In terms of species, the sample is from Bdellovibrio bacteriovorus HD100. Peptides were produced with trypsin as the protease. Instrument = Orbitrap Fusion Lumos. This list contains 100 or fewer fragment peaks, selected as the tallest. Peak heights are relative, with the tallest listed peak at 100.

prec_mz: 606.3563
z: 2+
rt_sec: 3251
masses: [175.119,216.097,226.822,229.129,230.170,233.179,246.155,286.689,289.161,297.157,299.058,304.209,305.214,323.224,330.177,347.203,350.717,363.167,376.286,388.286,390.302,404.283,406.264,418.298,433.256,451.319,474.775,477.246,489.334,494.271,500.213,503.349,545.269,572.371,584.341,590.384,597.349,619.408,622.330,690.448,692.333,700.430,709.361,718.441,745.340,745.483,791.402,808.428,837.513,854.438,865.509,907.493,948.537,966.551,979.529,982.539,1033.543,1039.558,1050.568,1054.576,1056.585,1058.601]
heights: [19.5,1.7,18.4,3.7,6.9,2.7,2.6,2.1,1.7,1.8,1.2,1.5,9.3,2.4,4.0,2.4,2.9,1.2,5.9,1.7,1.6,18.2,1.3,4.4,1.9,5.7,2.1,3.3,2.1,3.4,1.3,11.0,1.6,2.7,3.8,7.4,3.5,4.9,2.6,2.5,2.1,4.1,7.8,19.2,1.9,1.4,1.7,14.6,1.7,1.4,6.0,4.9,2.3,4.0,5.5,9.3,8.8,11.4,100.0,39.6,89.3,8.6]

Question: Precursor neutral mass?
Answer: 1210.698 Da, which is the difference m/z − 1.00728 multiplied by 2.

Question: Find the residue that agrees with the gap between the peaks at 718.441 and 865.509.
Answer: gap=147.068; residue=phenylalanine (F); residue mass=147.068

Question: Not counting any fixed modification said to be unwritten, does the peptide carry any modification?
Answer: Yes - a TMTpro tag on the N-terminus.

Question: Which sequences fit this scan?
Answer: (tmtpro)-VVSQFTAR [high, 99%]

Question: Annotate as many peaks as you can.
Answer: 175.119 = y1, 229.129 = y2-NH3, 246.155 = y2, 305.214 = whole tag, 330.177 = y3-NH3, 347.203 = y3, 363.167 = int SQF, 376.286 = a1, 404.283 = b1, 477.246 = y4-NH3, 494.271 = y4, 503.349 = b2, 572.371 = b3-H2O, 590.384 = b3, 597.349 = precursor-H2O++, 622.330 = y5, 690.448 = a4, 692.333 = y6-NH3, 700.430 = b4-H2O, 709.361 = y6, 718.441 = b4, 791.402 = y7-NH3, 808.428 = y7, 837.513 = a5, 865.509 = b5, 948.537 = b6-H2O, 966.551 = b6

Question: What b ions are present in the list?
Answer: b1, b2, b3, b4, b5 and b6.

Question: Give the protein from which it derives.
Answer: Uncharacterized protein (Bd2443, Q6MKF1), residues 236 to 243.